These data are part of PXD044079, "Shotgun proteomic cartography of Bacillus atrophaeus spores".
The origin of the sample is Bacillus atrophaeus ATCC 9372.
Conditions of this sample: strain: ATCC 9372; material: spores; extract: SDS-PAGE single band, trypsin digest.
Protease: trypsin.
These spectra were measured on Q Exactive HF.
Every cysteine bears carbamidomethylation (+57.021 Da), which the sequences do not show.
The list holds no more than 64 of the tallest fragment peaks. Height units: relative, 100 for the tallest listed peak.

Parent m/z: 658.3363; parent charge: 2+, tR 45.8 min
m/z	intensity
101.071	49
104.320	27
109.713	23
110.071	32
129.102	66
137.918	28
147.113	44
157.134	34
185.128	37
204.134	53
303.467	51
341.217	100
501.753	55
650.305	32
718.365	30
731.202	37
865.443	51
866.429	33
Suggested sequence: AIEHFGQSELGK [99%]
Mods: none
Molecular formula: C58H90N16O19
Intensity explained: 58%
Backbone bonds with an ion: 6 of 11
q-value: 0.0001
Source protein: Spore photoproduct lyase (BATR1942_04730, A0ABM5LVC8)
Protein positions: 158-169
Species: Bacillus atrophaeus
Order not shown by the fragments: A1-I2, G6-L10
Fragment ions: y1 147.11 | y2 204.13 | y7 718.37 | y8 865.44 | y9^2 501.75 | b2 185.13 | y1-18 129.10 | a2 157.13 | Q immonium 101.07 | H immonium 110.07